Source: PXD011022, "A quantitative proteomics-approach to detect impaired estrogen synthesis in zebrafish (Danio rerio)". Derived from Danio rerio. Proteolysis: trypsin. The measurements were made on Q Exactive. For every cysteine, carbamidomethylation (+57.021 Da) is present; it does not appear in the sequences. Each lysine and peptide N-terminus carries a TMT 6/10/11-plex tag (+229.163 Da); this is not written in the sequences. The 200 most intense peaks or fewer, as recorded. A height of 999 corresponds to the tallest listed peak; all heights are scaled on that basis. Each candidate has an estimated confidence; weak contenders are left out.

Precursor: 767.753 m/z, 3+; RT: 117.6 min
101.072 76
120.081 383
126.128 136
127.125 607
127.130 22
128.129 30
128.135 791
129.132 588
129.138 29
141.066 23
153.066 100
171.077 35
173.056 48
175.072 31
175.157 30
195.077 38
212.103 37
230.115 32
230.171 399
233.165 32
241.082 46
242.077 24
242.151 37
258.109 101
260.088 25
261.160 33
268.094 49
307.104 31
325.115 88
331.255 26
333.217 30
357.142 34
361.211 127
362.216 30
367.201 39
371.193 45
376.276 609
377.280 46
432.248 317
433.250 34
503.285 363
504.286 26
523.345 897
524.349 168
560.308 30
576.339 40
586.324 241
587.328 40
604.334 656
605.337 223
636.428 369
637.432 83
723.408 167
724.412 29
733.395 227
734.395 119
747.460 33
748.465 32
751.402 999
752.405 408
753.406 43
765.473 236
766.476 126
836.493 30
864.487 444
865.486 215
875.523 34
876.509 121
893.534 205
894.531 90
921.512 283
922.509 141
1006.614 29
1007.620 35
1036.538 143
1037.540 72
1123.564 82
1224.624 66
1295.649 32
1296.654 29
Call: MAATFIGN(deam)STAIQELFK
How sure: near certain
Mods: deamidation on N8
Monoisotopic mass: 2300.2492 Da
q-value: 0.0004
Observed mass: 2300.237 Da
Fragment annotation:
* 101.07 = Q immonium
* 120.08 = F immonium
* 126.13 = reporter ion
* 127.13 = reporter ion
* 127.13 = reporter ion
* 128.13 = reporter ion
* 128.14 = reporter ion
* 129.13 = reporter ion
* 129.14 = reporter ion
* 173.06 = int GN(deam)
* 230.12 = int QE-CO
* 230.17 = whole tag
* 233.17 = int FI-CO
* 242.08 = int GN(deam)S-H2O
* 242.15 = int IQ
* 258.11 = int QE
* 260.09 = int GN(deam)S
* 261.16 = int FI
* 333.22 = a1+
* 361.21 = b1+
* 362.22 = b1+ isotope
* 371.19 = int IQE
* 376.28 = y1+
* 377.28 = y1+ isotope
* 432.25 = b2+
* 433.25 = b2+ isotope
* 503.29 = b3+
* 504.29 = b3+ isotope
* 523.35 = y2+
* 524.35 = y2+ isotope
* 576.34 = a4+
* 586.32 = b4-H2O+
* 587.33 = b4-H2O+ isotope
* 604.33 = b4+
* 605.34 = b4+ isotope
* 636.43 = y3+
* 637.43 = y3+ isotope
* 723.41 = a5+
* 724.41 = a5+ isotope
* 733.40 = b5-H2O+
* 734.40 = b5-H2O+ isotope
* 747.46 = y4-H2O+
* 748.47 = y4-H2O+ isotope
* 751.40 = b5+
* 752.41 = b5+ isotope
* 753.41 = b5+ 2nd isotope
* 765.47 = y4+
* 766.48 = y4+ isotope
* 836.49 = a6+
* 864.49 = b6+
* 865.49 = b6+ isotope
* 875.52 = y5-H2O+
* 876.51 = y5-NH3+
* 893.53 = y5+
* 894.53 = y5+ isotope
* 921.51 = b7+
* 922.51 = b7+ isotope
* 1006.61 = y6+
* 1007.62 = y6+ isotope
* 1036.54 = b8+
* 1037.54 = b8+ isotope
* 1123.56 = b9+
* 1224.62 = b10+
* 1295.65 = b11+
* 1296.65 = b11+ isotope